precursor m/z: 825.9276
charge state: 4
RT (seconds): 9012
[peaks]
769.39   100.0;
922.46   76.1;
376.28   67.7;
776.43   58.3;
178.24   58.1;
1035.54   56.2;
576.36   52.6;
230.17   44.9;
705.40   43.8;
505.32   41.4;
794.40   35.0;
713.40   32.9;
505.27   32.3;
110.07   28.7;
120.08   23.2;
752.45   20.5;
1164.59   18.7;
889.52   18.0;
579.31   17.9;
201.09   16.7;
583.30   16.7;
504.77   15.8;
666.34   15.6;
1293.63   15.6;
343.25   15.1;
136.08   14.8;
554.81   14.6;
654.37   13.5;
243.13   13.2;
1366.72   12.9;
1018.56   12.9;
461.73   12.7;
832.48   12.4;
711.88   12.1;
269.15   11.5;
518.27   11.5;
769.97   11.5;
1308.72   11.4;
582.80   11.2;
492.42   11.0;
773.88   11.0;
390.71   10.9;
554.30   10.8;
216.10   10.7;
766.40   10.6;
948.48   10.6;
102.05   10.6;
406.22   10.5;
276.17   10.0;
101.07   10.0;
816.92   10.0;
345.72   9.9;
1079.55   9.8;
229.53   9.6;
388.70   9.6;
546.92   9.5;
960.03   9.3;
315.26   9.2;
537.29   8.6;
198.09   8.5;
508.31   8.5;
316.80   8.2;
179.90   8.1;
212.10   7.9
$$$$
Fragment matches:
101.07,imm. Q
102.05,imm. E
136.08,imm. Y
198.09,internal SQ-H2O
201.09,internal AE
216.10,internal SQ
230.17,tag ion
243.13,internal IE
376.28,y(1)
505.32,y(2)
576.36,y(3)
579.31,b(2)
666.34,b(3)
705.40,y(4)
766.40,a(4)
776.43,y(5)
794.40,b(4)
889.52,y(6)
922.46,b(5)
1018.56,y(7)
1035.54,b(6)
1164.59,b(7)
1293.63,b(8)
Leading candidate: [TMT6plex]-YWSQQIEESTTVITSQTAEIAEAEK[TMT6plex]
Match confidence: firm, 99%
Modified residues: a TMT 6/10/11-plex tag on the N-terminus and a TMT 6/10/11-plex tag on K25
Formula: C139[13C]8H232N32[15N]2O51
Theoretical neutral mass: 3299.6815 Da
Intensity explained: 50%
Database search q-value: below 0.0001
Measured neutral mass: 3299.681 Da
Order taken from the database: Y1-W2, S9-A18

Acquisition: This one is from Felis catus. Sample details: material: kidney medulla. Protease used: trypsin. Data acquired on Orbitrap Fusion Lumos.